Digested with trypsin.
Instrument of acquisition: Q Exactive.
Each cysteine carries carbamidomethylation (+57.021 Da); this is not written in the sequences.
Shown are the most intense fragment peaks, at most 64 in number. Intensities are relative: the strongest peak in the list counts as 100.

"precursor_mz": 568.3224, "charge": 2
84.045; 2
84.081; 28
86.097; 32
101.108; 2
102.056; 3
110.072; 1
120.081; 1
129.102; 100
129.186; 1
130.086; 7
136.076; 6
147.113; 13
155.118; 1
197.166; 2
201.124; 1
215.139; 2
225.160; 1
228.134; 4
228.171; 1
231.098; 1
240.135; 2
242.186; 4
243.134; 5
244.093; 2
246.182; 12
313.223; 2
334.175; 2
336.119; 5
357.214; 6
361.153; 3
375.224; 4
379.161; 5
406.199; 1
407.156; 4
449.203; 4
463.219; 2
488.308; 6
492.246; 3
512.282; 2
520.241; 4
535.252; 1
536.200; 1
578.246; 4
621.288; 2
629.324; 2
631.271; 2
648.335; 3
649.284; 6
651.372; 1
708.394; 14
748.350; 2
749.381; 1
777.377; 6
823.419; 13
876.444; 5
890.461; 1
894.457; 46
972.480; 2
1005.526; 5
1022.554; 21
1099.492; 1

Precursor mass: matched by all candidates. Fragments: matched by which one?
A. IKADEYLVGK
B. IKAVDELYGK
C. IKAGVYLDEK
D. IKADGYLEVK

D, IKADGYLEVK.

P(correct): 99%
Annotated peaks: 84.045 (imm(E-H2O)) | 84.081 (imm(K-NH3)) | 86.097 (imm(L/I)) | 101.108 (imm(K)) | 102.056 (imm(E)) | 129.102 (y1-H2O) | 130.086 (y1-NH3) | 136.076 (imm(Y)) | 147.113 (y1) | 215.139 (LE-CO internal) | 225.160 (b2-NH3) | 228.171 (y2-H2O) | 242.186 (b2) | 243.134 (LE internal) | 244.093 (ADG internal) | 246.182 (y2) | 313.223 (b3) | 334.175 (GYL internal) | 336.119 (DGY internal) | 357.214 (y3-H2O) | 375.224 (y3) | 406.199 (YLE internal) | 407.156 (ADGY internal) | 449.203 (DGYL internal) | 463.219 (GYLE internal) | 488.308 (y4) | 648.335 (b6) | 651.372 (y5) | 708.394 (y6) | 823.419 (y7) | 876.444 (y8-H2O) | 890.461 (b8) | 894.457 (y8) | 1005.526 (y9-NH3) | 1022.554 (y9)